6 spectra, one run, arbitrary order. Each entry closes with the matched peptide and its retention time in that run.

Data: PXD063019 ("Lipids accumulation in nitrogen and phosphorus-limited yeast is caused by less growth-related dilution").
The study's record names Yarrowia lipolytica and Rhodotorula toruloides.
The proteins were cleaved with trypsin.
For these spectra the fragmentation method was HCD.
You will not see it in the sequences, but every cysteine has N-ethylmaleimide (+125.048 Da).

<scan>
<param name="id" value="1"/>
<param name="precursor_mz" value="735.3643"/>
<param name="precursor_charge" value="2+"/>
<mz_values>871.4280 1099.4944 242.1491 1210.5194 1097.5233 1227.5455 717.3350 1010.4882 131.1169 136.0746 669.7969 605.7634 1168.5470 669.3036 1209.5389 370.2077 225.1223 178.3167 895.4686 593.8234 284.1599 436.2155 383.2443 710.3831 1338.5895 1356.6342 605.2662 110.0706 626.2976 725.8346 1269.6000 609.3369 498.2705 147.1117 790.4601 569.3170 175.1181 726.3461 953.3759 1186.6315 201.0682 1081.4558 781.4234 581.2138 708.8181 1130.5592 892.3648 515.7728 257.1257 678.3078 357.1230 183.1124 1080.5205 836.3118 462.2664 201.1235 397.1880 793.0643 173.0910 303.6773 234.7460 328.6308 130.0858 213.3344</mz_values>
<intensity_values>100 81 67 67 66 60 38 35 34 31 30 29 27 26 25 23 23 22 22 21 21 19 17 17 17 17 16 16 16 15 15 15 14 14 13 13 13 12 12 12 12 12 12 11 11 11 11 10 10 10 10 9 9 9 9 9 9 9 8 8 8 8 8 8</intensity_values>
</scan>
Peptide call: LSTASDNATFLSSR, 0.99
Assignments:
ion	m/z
y1+	175.1181
b2-H2O+	183.1124
b2+	201.1235
b3-H2O+	284.1599
y4+	462.2664
y5+	609.3369
y12-H2O++	626.2976
y6+	710.3831
p-H2O++	726.3461
y7+	781.4234
y8+	895.4686
y9+	1010.4882
y10+	1097.5233
y11+	1168.5470
y12+	1269.6000
y13+	1356.6342
RT (min): 46.1

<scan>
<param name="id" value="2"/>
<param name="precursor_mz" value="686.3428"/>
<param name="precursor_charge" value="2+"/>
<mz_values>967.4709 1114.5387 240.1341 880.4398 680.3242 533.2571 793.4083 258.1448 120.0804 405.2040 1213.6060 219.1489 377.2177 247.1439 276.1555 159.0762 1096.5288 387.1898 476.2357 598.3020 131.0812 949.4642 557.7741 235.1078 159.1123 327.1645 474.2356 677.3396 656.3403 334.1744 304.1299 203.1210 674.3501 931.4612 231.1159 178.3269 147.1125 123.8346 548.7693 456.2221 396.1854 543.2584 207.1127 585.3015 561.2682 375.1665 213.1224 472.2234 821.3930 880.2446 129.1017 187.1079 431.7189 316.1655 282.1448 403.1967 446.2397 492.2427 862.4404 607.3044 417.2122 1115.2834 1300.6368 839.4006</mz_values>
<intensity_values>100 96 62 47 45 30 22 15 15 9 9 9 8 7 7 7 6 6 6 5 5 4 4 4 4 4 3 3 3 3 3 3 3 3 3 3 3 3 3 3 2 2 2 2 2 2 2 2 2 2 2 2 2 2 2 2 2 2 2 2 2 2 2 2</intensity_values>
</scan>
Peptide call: ASVFSSLFGAEEK, 0.99
Assignments:
ion	m/z
imm(F)	120.0804
y1-H2O+	129.1017
a2+	131.0812
y1+	147.1125
b2+	159.0762
int(SV-CO)	159.1123
int(SV)	187.1079
int(FS-CO)	207.1127
int(VF-CO)	219.1489
int(FS)	235.1078
b3-H2O+	240.1341
int(VF)	247.1439
b3+	258.1448
y2+	276.1555
int(SVF-H2O)	316.1655
int(SVF)	334.1744
y3-H2O+	387.1898
y8-H2O++	431.7189
b5-H2O+	474.2356
y4+	476.2357
b5+	492.2427
y5+	533.2571
y10-H2O++	548.7693
y10++	557.7741
b6-H2O+	561.2682
y11-H2O++	598.3020
y11++	607.3044
b7-H2O+	674.3501
p-H2O++	677.3396
y6+	680.3242
y7+	793.4083
y8+	880.4398
b11+	1096.5288
y10+	1114.5387
y11+	1213.6060
y12+	1300.6368
RT (min): 76.6

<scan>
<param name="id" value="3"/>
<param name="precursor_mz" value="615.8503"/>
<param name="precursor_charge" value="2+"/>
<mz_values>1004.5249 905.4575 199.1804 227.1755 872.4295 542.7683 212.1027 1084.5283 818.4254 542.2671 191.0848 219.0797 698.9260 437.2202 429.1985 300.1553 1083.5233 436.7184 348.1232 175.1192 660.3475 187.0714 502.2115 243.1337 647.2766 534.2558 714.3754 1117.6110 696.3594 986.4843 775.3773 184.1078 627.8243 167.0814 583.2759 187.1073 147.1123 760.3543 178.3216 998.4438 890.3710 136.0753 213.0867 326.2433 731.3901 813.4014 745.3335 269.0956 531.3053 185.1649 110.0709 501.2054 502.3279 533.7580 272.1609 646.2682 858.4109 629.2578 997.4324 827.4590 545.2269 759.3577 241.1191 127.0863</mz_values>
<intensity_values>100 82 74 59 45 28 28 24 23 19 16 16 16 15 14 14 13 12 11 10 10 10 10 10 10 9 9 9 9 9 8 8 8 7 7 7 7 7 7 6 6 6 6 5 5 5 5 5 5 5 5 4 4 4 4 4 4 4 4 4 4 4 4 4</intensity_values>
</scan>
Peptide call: LLVSSNDELIK, 0.99
Assignments:
ion	m/z
y1+	147.1123
int(VS)	187.1073
a2+	199.1804
b2+	227.1755
int(EL)	243.1337
b3+	326.2433
y4+	502.3279
y6+	731.3901
y7+	818.4254
y8+	905.4575
y9+	1004.5249
y10+	1117.6110
Probable co-eluting peptide: M[+15.9949]AEELGLPNPDEMRPK [z=3] - b2+ 219.0797, b3+ 348.1232, y4+ 531.3053, y5+ 660.3475, b7+ 760.3543, y6+ 775.3773, y7+ 872.4295, y9+ 1083.5233
RT (min): 55.5

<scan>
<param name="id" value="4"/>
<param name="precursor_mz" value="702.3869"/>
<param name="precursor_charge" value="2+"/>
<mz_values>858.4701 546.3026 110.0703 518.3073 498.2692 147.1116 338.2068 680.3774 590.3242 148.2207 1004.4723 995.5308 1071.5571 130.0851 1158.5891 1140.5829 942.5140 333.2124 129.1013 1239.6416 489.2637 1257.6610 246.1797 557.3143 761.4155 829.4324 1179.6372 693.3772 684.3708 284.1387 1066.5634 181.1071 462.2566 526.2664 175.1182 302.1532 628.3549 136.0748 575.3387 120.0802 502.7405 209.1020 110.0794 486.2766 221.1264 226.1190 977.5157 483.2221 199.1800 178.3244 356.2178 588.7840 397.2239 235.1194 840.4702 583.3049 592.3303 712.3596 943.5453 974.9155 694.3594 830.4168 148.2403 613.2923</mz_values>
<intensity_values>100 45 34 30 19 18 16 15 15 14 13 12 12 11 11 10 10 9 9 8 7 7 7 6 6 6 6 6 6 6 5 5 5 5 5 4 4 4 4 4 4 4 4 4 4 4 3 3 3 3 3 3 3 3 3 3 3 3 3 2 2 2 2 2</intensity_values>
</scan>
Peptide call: [-17.0265]-QLLAHPWLESVK, 0.99
Assignments:
ion	m/z
imm(H)	110.0703
y1-H2O+	129.1013
y1-NH3+	130.0851
y1+	147.1116
int(AH-CO)	181.1071
int(AH)	209.1020
int(HP)	235.1194
y2+	246.1797
int(PW)	284.1387
y3+	333.2124
b3+	338.2068
int(PWL)	397.2239
y4+	462.2566
y8-H2O++	489.2637
y8++	498.2692
a5+	518.3073
int(PWLE)	526.2664
b5+	546.3026
y5+	575.3387
y10++	590.3242
int(PWLES)	613.2923
p-H2O++	693.3772
int(PWLESV)	712.3596
y6+	761.4155
b7+	829.4324
y7-H2O+	840.4702
y7+	858.4701
b8+	942.5140
y8-H2O+	977.5157
y8+	995.5308
y9+	1066.5634
b9+	1071.5571
b10-H2O+	1140.5829
b10+	1158.5891
y10+	1179.6372
b11-H2O+	1239.6416
b11+	1257.6610
RT (min): 58.4

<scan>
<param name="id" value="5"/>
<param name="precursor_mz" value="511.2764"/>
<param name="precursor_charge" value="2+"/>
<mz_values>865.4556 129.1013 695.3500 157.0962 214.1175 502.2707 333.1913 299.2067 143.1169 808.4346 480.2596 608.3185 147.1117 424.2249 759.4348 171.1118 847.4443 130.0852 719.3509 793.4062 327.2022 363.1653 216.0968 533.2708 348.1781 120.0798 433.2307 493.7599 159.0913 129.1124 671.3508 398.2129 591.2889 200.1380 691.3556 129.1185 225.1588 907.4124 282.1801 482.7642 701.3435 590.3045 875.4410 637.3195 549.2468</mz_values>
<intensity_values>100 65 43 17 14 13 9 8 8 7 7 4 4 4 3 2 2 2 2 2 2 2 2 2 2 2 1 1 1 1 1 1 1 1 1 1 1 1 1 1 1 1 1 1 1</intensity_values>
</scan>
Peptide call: GVGLSQFWK, 0.99
Assignments:
ion	m/z
imm(F)	120.0798
a2+	129.1013
y1-NH3+	130.0852
int(GL-CO)	143.1169
y1+	147.1117
b2+	157.0962
imm(W)	159.0913
int(GL)	171.1118
b3+	214.1175
int(SQ)	216.0968
a4+	299.2067
b4+	327.2022
y2+	333.1913
y5++	348.1781
int(SQF)	363.1653
y7-H2O++	424.2249
y7++	433.2307
y3+	480.2596
y8++	482.7642
p-H2O++	502.2707
int(SQFW)	549.2468
y4-H2O+	590.3045
y4-NH3+	591.2889
y4+	608.3185
b7-H2O+	671.3508
y5+	695.3500
y6+	808.4346
y7-H2O+	847.4443
y7+	865.4556
b8+	875.4410
RT (min): 65.4

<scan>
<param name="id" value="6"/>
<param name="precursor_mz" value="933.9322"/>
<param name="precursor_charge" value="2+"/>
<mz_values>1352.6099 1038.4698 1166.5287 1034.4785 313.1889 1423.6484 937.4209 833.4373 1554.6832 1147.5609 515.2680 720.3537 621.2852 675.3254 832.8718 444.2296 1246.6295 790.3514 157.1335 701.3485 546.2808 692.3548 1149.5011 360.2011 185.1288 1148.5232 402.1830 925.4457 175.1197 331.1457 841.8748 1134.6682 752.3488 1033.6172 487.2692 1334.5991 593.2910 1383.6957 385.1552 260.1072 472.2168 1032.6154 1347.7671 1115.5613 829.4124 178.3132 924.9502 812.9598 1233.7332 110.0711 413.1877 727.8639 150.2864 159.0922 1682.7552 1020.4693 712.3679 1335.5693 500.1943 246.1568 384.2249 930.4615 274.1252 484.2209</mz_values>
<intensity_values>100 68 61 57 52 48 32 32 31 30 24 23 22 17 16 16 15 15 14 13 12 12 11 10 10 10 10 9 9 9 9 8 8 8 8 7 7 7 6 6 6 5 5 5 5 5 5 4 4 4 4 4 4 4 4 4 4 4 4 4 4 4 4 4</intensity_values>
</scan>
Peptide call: AIQMAWQTFDEWNAR, 0.99
Assignments:
ion	m/z
a2+	157.1335
imm(W)	159.0922
y1+	175.1197
b2+	185.1288
y2+	246.1568
int(QM)	260.1072
b3+	313.1889
int(QMA)	331.1457
y3+	360.2011
b4+	444.2296
a5+	487.2692
b5+	515.2680
y4+	546.2808
y5+	675.3254
b6+	701.3485
y6+	790.3514
b7+	829.4124
y13-H2O++	832.8718
y13++	841.8748
b8+	930.4615
y7+	937.4209
y8+	1038.4698
y9-H2O+	1148.5232
y9-NH3+	1149.5011
y9+	1166.5287
y10-H2O+	1334.5991
y10+	1352.6099
y11+	1423.6484
y12+	1554.6832
y13+	1682.7552
Probable co-eluting peptide: CALAHVLPGQPMSFDR [z=2] - b3+ 413.1877, b5+ 621.2852, b6+ 720.3537, y6+ 752.3488, b7+ 833.4373, y9+ 1034.4785, y10+ 1147.5609, y11+ 1246.6295, y12+ 1383.6957
RT (min): 82.1